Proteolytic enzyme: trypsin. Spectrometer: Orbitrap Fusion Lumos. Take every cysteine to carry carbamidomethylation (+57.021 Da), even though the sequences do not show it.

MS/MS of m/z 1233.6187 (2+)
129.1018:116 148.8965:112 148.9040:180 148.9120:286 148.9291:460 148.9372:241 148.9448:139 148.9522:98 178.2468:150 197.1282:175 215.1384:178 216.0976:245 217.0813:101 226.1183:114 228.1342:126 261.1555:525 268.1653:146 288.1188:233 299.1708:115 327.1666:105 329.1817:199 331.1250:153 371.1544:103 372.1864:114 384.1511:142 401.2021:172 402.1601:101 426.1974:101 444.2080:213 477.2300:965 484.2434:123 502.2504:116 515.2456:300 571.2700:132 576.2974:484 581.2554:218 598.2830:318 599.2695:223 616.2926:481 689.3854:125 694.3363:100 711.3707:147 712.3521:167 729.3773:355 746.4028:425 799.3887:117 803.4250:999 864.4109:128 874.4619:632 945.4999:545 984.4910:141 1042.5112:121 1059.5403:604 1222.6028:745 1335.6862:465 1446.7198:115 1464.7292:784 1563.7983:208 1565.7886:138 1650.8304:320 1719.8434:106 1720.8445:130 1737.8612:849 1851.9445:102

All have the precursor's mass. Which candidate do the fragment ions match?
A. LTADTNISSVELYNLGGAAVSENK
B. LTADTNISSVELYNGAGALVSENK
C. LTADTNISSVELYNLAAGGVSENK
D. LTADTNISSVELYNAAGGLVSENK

Candidate D, LTADTNISSVELYNAAGGLVSENK. Matched b and y fragment ions: 16 for A, 17 for B, 16 for C and 21 for D.

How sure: 99%
Annotated peaks:
129.1018 y1-H2O+
197.1282 b2-H2O+
215.1384 b2+
216.0976 int TN
217.0813 int DT
228.1342 int NI
261.1555 y2+
268.1653 b3-H2O+
288.1188 int TAD
299.1708 int AGGL
329.1817 int TNI
331.1250 int DTN
372.1864 y3-H2O+
401.2021 b4+
402.1601 int ADTN
444.2080 int DTNI
477.2300 y4+
484.2434 b5-H2O+
502.2504 b5+
576.2974 y5+
598.2830 b6-H2O+
599.2695 b6-NH3+
616.2926 b6+
689.3854 y6+
711.3707 b7-H2O+
712.3521 b7-NH3+
729.3773 b7+
746.4028 y7+
799.3887 b8-NH3+
803.4250 y8+
874.4619 y9+
945.4999 y10+
984.4910 b10-H2O+
1042.5112 y11-NH3+
1059.5403 y11+
1222.6028 y12+
1335.6862 y13+
1446.7198 y14-H2O+
1464.7292 y14+
1563.7983 y15+
1650.8304 y16+
1719.8434 y17-H2O+
1720.8445 b17+
1737.8612 y17+